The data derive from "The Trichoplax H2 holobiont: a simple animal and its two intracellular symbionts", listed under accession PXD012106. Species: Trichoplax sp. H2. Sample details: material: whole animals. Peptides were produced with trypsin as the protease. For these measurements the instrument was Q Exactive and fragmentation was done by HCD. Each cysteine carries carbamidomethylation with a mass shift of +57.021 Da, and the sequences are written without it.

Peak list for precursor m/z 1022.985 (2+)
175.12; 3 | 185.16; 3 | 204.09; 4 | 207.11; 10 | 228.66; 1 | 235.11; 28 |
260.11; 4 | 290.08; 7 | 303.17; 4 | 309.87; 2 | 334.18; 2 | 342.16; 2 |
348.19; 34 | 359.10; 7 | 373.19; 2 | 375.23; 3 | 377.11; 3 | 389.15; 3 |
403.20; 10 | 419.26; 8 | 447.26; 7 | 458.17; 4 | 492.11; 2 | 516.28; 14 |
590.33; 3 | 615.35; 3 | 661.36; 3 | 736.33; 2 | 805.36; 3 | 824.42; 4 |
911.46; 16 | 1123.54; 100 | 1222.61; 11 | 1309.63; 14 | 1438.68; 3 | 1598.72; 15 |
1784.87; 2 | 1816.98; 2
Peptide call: YALVCESVPDSYASQSLR
Match probability: 99%
Could also be: none found
Formula: C88H137N23O31S | Intensity explained: 84% | Cleavages seen: 13 of 17 | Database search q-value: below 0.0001 | Protein match: Uncharacterized protein (TRIADDRAFT_21132, B3RNY6) | Precursor neutral mass: 2043.955 Da | Residues the ladder does not order: Y1-A2, P9-D10, S14-Q15, S16-L17
Matched peaks: y_1 +R (175.12); y_3 +SL (375.23); y_5 +SQ (590.33); y_6 +A (661.36); y_7 +Y (824.42); y_8 +S (911.46); y_10 +PD (1123.54); y_11 +V (1222.61); y_12 +S (1309.63); y_13 +E (1438.68); y_14 +C (1598.72); b_2 +YA (235.11); b_3 +L (348.19); b_4 +V (447.26); b_6 +CE (736.33); b_7-H2O (805.36); a_2 (207.11); a_4 (419.26); int VC (260.11); int CE (290.08); int CES-H2O (359.10); int LVC (373.19); int CES (377.11); int VCE (389.15)